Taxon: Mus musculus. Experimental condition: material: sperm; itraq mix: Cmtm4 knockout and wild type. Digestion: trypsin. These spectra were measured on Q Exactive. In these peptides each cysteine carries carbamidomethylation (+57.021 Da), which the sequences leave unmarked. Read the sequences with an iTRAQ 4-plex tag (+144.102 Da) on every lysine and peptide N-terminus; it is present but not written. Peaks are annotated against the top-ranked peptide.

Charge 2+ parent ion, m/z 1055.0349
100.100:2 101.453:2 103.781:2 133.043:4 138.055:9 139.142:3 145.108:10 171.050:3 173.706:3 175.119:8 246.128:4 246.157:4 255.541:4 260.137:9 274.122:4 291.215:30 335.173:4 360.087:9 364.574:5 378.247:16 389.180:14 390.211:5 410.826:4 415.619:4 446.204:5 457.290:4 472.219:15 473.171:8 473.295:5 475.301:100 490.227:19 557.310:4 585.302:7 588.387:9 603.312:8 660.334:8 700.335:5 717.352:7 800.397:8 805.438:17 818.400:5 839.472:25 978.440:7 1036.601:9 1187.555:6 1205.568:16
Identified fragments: 291.215 [y1] | 378.247 [y2] | 475.301 [y3] | 588.387 [y4] | 805.438 [y6] | 260.137 [b1] | 389.180 [b2] | 490.227 [b3] | 603.312 [b4] | 660.334 [b5] | 717.352 [b6] | 818.400 [b7] | 978.440 [b8] | 1205.568 [b10] | 457.290 [y3-H2O] | 557.310 [y9-H2O^2+] | 472.219 [b3-H2O] | 585.302 [b4-H2O] | 700.335 [b6-NH3] | 800.397 [b7-H2O] | 1187.555 [b10-H2O] | 246.128 [int CL-CO] | 274.122 [int CL] | 133.043 [imm(C(cam))] | 145.108 [whole tag]
Sequences that fit:
* N[Deamidated]ETLGGTCLNVGCIPSK (99%)
Formula: C82[13C]6H149N23[15N]2O30S2; Calculated mass: 2108.0486 Da; Mass error: +3.2 ppm; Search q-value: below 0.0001; Protein: Dihydrolipoyl dehydrogenase, mitochondrial (Dld, O08749); Protein positions: 73-89; Order not fixed by the main ion series: L9-N10, G12-C13